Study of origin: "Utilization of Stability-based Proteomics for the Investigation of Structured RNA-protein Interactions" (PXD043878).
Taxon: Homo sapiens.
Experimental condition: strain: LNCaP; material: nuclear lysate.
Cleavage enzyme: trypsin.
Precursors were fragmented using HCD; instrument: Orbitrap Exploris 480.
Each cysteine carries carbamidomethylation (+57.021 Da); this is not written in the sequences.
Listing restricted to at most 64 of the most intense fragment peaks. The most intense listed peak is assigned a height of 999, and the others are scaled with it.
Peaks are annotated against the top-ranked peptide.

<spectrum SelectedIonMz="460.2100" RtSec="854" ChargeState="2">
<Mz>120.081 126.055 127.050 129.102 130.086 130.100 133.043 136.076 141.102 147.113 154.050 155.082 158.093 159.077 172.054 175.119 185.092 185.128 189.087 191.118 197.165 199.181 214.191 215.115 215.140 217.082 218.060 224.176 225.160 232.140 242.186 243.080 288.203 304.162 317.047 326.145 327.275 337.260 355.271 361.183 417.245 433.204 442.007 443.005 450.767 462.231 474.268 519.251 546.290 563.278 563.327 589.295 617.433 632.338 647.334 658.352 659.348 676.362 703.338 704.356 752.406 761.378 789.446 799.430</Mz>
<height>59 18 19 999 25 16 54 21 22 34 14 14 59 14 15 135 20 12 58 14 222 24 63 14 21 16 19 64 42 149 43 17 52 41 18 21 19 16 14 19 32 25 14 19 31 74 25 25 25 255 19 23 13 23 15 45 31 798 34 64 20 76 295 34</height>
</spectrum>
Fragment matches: 175.119 y(1), 232.140 y(2), 361.183 y(3), 474.268 y(4), 589.295 y(5), 703.338 y(6), 217.082 b(2), 158.093 y(1)-NH3, 215.115 y(2)-NH3, 189.087 a(2)
Peptide call: SENDLEGR (prob. 90%)
Formula: C35H58N12O17; Calculated monoisotopic mass: 918.4043 Da; Precursor error: +1.3 ppm; Bond coverage: 6 of 7; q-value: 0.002; Organism: Homo sapiens; Residues whose order the peaks leave open: S1-E2